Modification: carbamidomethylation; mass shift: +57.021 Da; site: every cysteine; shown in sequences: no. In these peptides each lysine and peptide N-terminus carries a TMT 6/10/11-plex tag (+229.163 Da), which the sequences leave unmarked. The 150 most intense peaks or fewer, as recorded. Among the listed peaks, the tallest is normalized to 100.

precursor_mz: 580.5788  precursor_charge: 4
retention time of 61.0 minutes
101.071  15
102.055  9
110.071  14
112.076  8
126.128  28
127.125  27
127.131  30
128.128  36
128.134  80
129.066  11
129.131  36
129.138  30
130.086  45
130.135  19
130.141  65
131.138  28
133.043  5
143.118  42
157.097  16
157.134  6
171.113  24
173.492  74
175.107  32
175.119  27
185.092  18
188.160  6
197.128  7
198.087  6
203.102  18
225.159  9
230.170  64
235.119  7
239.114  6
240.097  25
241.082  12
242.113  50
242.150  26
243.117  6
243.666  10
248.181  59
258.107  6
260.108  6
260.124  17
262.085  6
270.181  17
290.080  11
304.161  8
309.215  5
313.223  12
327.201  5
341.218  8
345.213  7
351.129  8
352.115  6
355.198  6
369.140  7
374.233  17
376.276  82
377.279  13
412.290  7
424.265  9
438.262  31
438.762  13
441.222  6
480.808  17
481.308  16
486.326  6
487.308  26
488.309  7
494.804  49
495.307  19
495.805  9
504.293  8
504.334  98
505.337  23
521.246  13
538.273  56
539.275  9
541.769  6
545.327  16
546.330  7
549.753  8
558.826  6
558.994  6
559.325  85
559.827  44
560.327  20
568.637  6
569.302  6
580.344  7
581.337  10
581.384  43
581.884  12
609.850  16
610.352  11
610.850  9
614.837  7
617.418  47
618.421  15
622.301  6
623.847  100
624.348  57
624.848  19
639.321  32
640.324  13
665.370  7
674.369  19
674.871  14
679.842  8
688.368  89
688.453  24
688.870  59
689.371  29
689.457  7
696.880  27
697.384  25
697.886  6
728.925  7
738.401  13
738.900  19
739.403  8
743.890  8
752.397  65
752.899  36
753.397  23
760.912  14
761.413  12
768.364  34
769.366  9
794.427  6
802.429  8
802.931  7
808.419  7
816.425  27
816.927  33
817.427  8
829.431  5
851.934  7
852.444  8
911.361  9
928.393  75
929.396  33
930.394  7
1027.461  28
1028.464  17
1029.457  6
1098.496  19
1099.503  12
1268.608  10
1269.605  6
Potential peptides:
1. CKQLEEEQQALQK, probability 0.99
Mods: only the fixed ones; Formula: C91[13C]12H174N23[15N]3O31S; Theoretical neutral mass: 2318.2873 Da; Error: -0.5 ppm; Intensity explained: 52%; Cleavages seen: 11 of 12
Peak identities: 101.071 is Imm-Q; 102.055 is Imm-E; 126.128 is reporter ion; 127.125 is reporter ion; 127.131 is reporter ion; 128.128 is reporter ion; 128.134 is reporter ion; 129.131 is reporter ion; 129.138 is reporter ion; 130.135 is reporter ion; 130.141 is reporter ion; 131.138 is reporter ion; 133.043 is Imm-C(cam); 230.170 is whole tag; 309.215 is y(3)++; 374.233 is b(2)++; 376.276 is y(1)+; 377.279 is y(1)+ 13C; 438.262 is b(3)++; 438.762 is b(3)++ 13C; 486.326 is y(2)-H2O+; 487.308 is y(2)-NH3+; 488.309 is y(2)-NH3+ 13C; 494.804 is b(4)++; 495.307 is b(4)++ 13C; 495.805 is b(4)++ 13C2; 504.334 is y(2)+; 505.337 is y(2)+ 13C; 559.325 is b(5)++; 559.827 is b(5)++ 13C; 560.327 is b(5)++ 13C2; 614.837 is b(6)-H2O++; 617.418 is y(3)+; 618.421 is y(3)+ 13C; 623.847 is b(6)++; 624.348 is b(6)++ 13C; 624.848 is b(6)++ 13C2; 688.368 is b(7)++; 688.453 is y(4)+; 688.870 is b(7)++ 13C; 689.371 is b(7)++ 13C2; 689.457 is y(4)+ 13C; 743.890 is b(8)-NH3++; 752.397 is b(8)++; 752.899 is b(8)++ 13C; 753.397 is b(8)++ 13C2; 816.425 is b(9)++; 816.927 is b(9)++ 13C; 817.427 is b(9)++ 13C2

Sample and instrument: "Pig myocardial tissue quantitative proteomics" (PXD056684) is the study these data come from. Sample source (organism): Sus scrofa domesticus. Experimental condition: strain: Large White; material: myocardial tissue. The protease used was trypsin. Tandem mass spectra were obtained on Orbitrap Fusion by means of HCD fragmentation.